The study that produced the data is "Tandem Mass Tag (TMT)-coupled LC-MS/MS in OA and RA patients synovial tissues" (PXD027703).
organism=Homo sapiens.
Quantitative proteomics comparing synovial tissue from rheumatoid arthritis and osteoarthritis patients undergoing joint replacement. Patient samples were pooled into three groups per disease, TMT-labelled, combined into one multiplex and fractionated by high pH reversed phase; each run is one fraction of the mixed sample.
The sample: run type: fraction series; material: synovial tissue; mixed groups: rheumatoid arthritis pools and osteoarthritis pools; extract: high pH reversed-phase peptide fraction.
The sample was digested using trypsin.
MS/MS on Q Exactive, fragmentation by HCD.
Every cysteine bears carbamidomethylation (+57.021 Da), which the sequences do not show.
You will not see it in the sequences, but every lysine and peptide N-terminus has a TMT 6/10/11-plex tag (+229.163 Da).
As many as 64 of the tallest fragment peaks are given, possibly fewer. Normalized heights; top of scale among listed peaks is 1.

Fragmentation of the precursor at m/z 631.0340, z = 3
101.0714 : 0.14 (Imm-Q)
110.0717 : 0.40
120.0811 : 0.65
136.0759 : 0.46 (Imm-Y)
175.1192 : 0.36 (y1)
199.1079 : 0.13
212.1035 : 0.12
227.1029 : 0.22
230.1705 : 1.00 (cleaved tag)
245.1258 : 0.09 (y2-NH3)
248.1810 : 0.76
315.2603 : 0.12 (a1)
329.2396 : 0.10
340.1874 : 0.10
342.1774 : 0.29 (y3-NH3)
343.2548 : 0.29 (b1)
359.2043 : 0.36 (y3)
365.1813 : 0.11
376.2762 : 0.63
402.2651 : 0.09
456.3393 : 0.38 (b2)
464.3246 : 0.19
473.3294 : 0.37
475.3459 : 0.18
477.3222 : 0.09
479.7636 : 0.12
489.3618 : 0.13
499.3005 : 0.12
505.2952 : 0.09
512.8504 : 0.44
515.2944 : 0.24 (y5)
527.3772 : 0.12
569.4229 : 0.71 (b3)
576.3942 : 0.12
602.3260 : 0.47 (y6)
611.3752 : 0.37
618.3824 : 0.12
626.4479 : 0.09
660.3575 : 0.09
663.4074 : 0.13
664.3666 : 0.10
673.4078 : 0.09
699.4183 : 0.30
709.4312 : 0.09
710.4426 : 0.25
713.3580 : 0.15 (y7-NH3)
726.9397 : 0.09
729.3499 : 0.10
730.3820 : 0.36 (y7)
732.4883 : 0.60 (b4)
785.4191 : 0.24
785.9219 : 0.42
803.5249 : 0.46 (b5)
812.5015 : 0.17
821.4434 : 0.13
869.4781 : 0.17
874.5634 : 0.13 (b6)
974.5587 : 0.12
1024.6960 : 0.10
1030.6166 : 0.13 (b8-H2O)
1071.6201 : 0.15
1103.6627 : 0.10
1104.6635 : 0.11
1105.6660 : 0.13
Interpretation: LLIYAASSLQSGVPSR
P(correct): 99%
Modifications: only the fixed ones; Precursor mass error: +1.3 ppm; Matched intensity: 43%; Observed mass: 1890.080 Da